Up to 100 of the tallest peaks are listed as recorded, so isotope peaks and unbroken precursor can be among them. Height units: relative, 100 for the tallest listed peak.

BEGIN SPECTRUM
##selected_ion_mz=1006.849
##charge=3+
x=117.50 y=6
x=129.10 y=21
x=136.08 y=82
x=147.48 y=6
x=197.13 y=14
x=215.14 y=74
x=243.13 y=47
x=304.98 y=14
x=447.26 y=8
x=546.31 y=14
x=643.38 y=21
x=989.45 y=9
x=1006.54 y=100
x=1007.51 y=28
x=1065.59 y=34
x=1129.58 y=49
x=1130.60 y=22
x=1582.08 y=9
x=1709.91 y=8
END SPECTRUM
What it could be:
  ELYSQTQAILNKEEIEPEIM(+15.99)PVKGDK 0.60
Ions assigned:
ion	m/z
y(1)-H2O	129.10
Imm-Y	136.08
PV internal	197.13
a(2)	215.14
b(2)	243.13
y(4)	447.26
y(6)	643.38
y(10)-CH4SO	1065.59
y(10)	1129.58

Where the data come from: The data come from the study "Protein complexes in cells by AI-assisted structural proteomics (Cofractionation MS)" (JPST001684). The sample originates from Bacillus subtilis subsp. subtilis str. 168. Sample details: strain: 168. Protease for the digest: trypsin. Instrument used: Q Exactive.